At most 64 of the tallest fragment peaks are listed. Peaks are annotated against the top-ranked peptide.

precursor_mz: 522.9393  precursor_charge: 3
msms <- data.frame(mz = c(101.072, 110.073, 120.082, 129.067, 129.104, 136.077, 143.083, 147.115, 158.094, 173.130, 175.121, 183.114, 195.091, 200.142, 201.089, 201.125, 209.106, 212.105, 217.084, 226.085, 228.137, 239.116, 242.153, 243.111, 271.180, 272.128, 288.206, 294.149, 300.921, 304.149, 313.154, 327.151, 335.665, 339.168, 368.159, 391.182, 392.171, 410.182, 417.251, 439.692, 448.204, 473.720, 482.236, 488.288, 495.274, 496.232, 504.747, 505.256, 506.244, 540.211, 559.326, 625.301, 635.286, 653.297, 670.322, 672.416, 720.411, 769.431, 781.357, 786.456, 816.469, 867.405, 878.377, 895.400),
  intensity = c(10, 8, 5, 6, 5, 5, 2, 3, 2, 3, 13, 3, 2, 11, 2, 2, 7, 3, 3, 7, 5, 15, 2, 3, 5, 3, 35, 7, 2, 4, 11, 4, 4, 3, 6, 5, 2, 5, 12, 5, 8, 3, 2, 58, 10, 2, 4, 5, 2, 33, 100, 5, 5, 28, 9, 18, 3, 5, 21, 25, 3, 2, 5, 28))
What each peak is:
imm. Q 101.072
imm. H 110.073
int AA 143.083
y1-NH3 158.094
y1 175.121
int NL-CO 200.142
int AE 201.089
int NL 228.137
b2 239.116
int LQ 242.153
int QN 243.111
y2-NH3 271.180
int AAE 272.128
y2 288.206
b6^2 327.151
b3 368.159
b7^2 391.182
y3 417.251
b8-NH3^2 439.692
b8^2 448.204
y4 488.288
b9-NH3^2 496.232
b9^2 504.747
b5 540.211
y5 559.326
a6 625.301
b6-H2O 635.286
b6 653.297
y6 672.416
y7-NH3 769.431
b7 781.357
y7 786.456
a8 867.405
b8-NH3 878.377
b8 895.400
Top hit: THEGDLQNLAAEIR
Certainty: firm
Molecular formula: C65H107N21O24 | Mass error: +10.4 ppm | Cleavages seen: 11 of 13 | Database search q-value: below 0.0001 | From protein: Aminopeptidase (KII88_07135, A0AB35G084) | Position in protein: 659-672

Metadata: Sample details: material: bacterial cells; medium: meat simulation medium; time: exponential growth phase. Proteolysis was carried out with trypsin. Instrument: Q Exactive HF-X; fragmentation: HCD.